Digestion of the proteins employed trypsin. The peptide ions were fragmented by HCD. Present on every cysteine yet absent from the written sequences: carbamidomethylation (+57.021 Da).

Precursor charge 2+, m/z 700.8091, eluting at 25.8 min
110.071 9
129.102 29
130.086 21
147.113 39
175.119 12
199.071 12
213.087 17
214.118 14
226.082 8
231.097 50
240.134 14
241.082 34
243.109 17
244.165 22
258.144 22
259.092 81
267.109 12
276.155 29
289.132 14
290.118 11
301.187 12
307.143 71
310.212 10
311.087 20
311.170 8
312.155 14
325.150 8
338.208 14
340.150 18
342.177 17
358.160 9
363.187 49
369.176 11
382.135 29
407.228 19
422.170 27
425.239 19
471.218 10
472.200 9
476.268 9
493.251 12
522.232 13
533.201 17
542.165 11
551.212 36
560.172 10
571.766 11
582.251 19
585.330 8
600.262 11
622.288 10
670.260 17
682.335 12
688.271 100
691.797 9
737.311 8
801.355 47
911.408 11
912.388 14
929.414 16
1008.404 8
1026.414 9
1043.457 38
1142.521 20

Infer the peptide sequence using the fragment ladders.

The precursor ion at m/z 700.8091 carries charge 2+, so its neutral mass is 1399.604 Da.

The y series is read from the C-terminus and starts from water plus a proton (19.018):
y1 147.113: +128.095 = K
y2 307.143: +160.030 = C(+57.02)
y3 422.170: +115.027 = D
y4 551.212: +129.042 = E
y5 688.271: +137.059 = H
y6 801.355: +113.084 = L/I
y7 929.414: +128.059 = Q
y8 1043.457: +114.043 = N
y9 1142.521: +99.064 = V
The gap from the last y ion to the whole peptide (MH+) is 258.09, which corresponds to a gap consistent with E + E

From the N-terminus, the b series, with one proton (1.007) as its origin:
b2 259.092: +258.085 = a gap consistent with E + E
b3 358.160: +99.068 = V
b4 472.200: +114.040 = N
b5 600.262: +128.062 = Q

These singly charged ions give only part of the sequence: [258.085]VNQLHEDCK. I and L are not distinguished.

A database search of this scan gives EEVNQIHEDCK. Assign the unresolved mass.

258.085: EE, 258.085 by calculation
Its calculated mass is 1399.604 Da, and the precursor gives 1399.604.

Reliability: 99%
Fragment assignments:
ion	m/z
y5+	688.271
b2+	259.092
y2+	307.143
a2+	231.097
y6+	801.355
y1+	147.113
y8+	1043.457
y4+	551.212
b2-H2O+	241.082
internal HED	382.135
y1-H2O+	129.102
y3+	422.170
y1-NH3+	130.086
y9+	1142.521
b5-H2O+	582.251
b3-H2O+	340.150
internal NQ	243.109
y4-H2O+	533.201
y5-H2O+	670.260
internal VNQ	342.177
y7+	929.414
internal VN	214.118
y7-NH3+	912.388
y2-H2O+	289.132
y8++	522.232
internal HE	267.109
internal NQIH	493.251
y9++	571.766
b5+	600.262
internal HEDC	542.165
y2-NH3+	290.118
y7-H2O+	911.408
internal EVNQ	471.218
imm(H)	110.071
b3+	358.160
prec-H2O++	691.797
b4+	472.200